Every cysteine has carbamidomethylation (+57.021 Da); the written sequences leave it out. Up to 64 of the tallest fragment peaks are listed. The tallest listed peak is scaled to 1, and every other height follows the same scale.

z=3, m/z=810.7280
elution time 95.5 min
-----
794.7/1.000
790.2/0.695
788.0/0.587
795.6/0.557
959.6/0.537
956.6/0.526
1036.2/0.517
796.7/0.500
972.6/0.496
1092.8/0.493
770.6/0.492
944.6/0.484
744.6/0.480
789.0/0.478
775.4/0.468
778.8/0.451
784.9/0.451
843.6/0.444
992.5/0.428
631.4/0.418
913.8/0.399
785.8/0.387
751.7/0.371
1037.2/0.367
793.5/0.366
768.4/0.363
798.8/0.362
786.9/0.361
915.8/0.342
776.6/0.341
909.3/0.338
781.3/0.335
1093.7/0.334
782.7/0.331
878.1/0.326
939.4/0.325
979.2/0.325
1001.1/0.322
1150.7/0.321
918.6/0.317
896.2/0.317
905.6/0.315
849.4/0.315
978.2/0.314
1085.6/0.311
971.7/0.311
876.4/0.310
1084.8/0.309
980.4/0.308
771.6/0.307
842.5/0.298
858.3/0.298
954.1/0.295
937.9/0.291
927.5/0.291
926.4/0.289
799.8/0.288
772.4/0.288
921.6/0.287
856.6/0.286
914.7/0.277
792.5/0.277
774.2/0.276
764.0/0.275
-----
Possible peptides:
* MDIDEDTAEKFYEVLLELEK (prob. 99%)
Modified residues: none; Elemental formula: C108H168N22O39S; Mass error: +2.5 ppm; Bond coverage: 8 of 19; Source protein: 3-keto-steroid reductase/17-beta-hydroxysteroid dehydrogenase 7 (Hsd17b7, O88736); Position in protein: 302-321; Organism: Mus musculus; Order not shown by the fragments: M1-D2, D4-D6, T7-A8, E9-Y12, L16-K20
What each peak is:
631.4 y5
744.6 y6
770.6 y12^2
794.7 b13^2
843.6 y7
856.6 y14^2
972.6 y8
1036.2 y17^2
1092.8 y18^2

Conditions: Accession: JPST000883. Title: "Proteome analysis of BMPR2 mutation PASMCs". The sample was obtained from Mus musculus. Recorded for this sample: material: pulmonary artery smooth muscle cells; treatment: hypoxia. The enzyme used for digestion was trypsin. What were the spectra measured on? Orbitrap Fusion ETD. Fragment m/z values are accurate only to about 0.5.